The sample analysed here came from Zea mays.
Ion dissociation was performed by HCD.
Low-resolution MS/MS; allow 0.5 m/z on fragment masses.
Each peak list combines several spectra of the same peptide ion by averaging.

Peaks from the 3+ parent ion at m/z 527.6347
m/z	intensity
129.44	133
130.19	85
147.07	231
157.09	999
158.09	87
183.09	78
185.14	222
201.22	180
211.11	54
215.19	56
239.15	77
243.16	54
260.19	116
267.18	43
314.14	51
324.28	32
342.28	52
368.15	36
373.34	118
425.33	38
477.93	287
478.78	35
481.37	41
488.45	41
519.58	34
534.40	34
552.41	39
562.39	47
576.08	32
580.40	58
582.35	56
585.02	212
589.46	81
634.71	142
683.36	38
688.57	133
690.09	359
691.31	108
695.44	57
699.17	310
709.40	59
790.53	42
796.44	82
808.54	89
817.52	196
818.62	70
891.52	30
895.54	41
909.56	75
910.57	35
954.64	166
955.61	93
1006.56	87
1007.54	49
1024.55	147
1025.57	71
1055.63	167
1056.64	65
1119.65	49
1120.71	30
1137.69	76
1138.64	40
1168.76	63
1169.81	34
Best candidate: AIEVLTHEVTDLLK, probability 99%
Theoretical neutral mass: 1579.8821 Da; Matched intensity: 62%; Backbone bonds with an ion: 12 of 13
Peak annotations:
129.44	133	unassigned
130.19	85	unassigned
147.07	231	y1
157.09	999	a2
158.09	87	unassigned
183.09	78	unassigned
185.14	222	b2
201.22	180	unassigned
211.11	54	unassigned
215.19	56	unassigned
239.15	77	unassigned
243.16	54	unassigned
260.19	116	y2
267.18	43	unassigned
314.14	51	b3
324.28	32	unassigned
342.28	52	unassigned
368.15	36	unassigned
373.34	118	y3
425.33	38	unassigned
477.93	287	y8(2+)
478.78	35	unassigned
481.37	41	unassigned
488.45	41	y4
519.58	34	unassigned
534.40	34	unassigned
552.41	39	unassigned
562.39	47	unassigned
576.08	32	unassigned
580.40	58	unassigned
582.35	56	unassigned
585.02	212	y10(2+)
589.46	81	y5
634.71	142	y11(2+)
683.36	38	unassigned
688.57	133	y6
690.09	359	y12-H2O(2+)
691.31	108	unassigned
695.44	57	unassigned
699.17	310	y12(2+)
709.40	59	unassigned
790.53	42	unassigned
796.44	82	unassigned
808.54	89	unassigned
817.52	196	y7
818.62	70	y7 13C
891.52	30	unassigned
895.54	41	unassigned
909.56	75	unassigned
910.57	35	unassigned
954.64	166	y8
955.61	93	y8 13C
1006.56	87	unassigned
1007.54	49	unassigned
1024.55	147	unassigned
1025.57	71	unassigned
1055.63	167	y9
1056.64	65	y9 13C
1119.65	49	unassigned
1120.71	30	unassigned
1137.69	76	unassigned
1138.64	40	unassigned
1168.76	63	y10
1169.81	34	y10 13C